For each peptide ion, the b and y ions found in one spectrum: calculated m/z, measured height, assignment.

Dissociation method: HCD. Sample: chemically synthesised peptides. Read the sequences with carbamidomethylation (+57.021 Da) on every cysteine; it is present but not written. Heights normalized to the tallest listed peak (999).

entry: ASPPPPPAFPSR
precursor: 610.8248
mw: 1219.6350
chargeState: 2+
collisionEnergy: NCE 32
mz_values: [175.12,256.13,337.68,353.18,359.20,386.21,434.74,483.26,506.27,531.79,577.31,674.36,771.41,868.47,965.52,1062.57]
intensity_values: [20,20,80,30,20,519,879,919,20,999,10,170,220,559,320,20]
label: ["y1","b3","y6 2+","b4","y3","y7 2+","y8 2+","y9 2+","y4","y10 2+","y5","y6","y7","y8","y9","y10"]

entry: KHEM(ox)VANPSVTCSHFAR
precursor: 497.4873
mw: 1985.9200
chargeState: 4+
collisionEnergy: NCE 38
mz_values: [175.12,246.16,265.65,309.16,321.16,387.85,389.18,393.22,395.20,439.70,489.23,530.28,532.75,542.24,581.28,617.32,641.31,712.34,777.35,826.39,861.39,878.39,977.46,1064.49]
intensity_values: [867,151,94,113,75,170,94,321,189,566,302,321,302,170,321,490,170,132,604,170,132,999,264,264]
label: ["y1","y2","y4 2+","y5 2+","b5 2+","y10 3+","y6 2+","y3","b3","y7 2+","y8 2+","y4","y9 2+","b4","y10 2+","y5","b5","b6","y6","b7","y15 2+","y7","y8","y9"]

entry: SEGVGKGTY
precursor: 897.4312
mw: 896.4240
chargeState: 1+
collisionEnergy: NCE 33
mz_values: [182.08,217.08,274.10,283.13,373.17,430.19,468.25,525.27,558.29,615.31,624.34,681.36,716.36]
intensity_values: [50,300,999,30,280,130,529,869,210,500,140,340,380]
label: ["y1","b2","b3","y2","b4","b5","y4","y5","b6","b7","y6","y7","b8"]

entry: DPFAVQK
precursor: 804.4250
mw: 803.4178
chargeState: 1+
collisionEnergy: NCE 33
mz_values: [147.11,213.09,275.17,360.16,374.24,431.19,445.28,530.26,592.35,658.32,689.40]
intensity_values: [40,90,230,539,280,999,230,370,60,60,440]
label: ["y1","b2","y2","b3","y3","b4","y4","b5","y5","b6","y6"]

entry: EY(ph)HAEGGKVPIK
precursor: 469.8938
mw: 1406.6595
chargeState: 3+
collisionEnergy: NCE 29
mz_values: [147.11,179.13,260.20,292.71,321.22,349.73,355.61,357.25,373.08,414.25,449.77,456.32,476.68,510.14,518.30,526.22,574.74,581.18,584.41,631.28,639.82,641.43,698.46,710.22,767.24,824.26,827.50,898.54,952.36,1051.42]
intensity_values: [999,30,130,30,80,340,30,769,40,20,90,300,100,230,190,140,230,160,50,140,110,60,180,160,50,150,40,20,90,20]
label: ["y1","y3 2+","y2","y5 2+","y6 2+","y7 2+","b5 2+","y3","b2","y8 2+","y9 2+","y4","b8 2+","b3","y10 2+","b9 2+","b10 2+","b4","y5","b11 2+","y11 2+","y6","y7","b5","b6","b7","y8","y9","b8","b9"]

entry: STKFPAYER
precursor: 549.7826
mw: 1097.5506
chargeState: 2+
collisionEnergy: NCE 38
mz_values: [175.12,189.09,304.16,317.18,318.16,464.25,467.22,538.26,635.31,782.38,910.48]
intensity_values: [150,30,30,30,40,120,30,60,999,360,100]
label: ["y1","b2","y2","b3","y5 2+","b4","y3","y4","y5","y6","y7"]

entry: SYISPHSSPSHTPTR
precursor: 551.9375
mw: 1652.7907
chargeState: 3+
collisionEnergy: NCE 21
mz_values: [251.10,306.17,364.19,373.22,398.21,451.22,474.27,485.24,553.77,590.77,602.30,641.30,645.81,685.33,702.35,783.89,795.41]
intensity_values: [340,20,120,60,20,80,40,30,130,40,440,50,679,10,999,20,10]
label: ["b2","y5 2+","b3","y3","y7 2+","b4","y4","y9 2+","y10 2+","b11 2+","y11 2+","b12 2+","y12 2+","b6","y13 2+","y14 2+","y7"]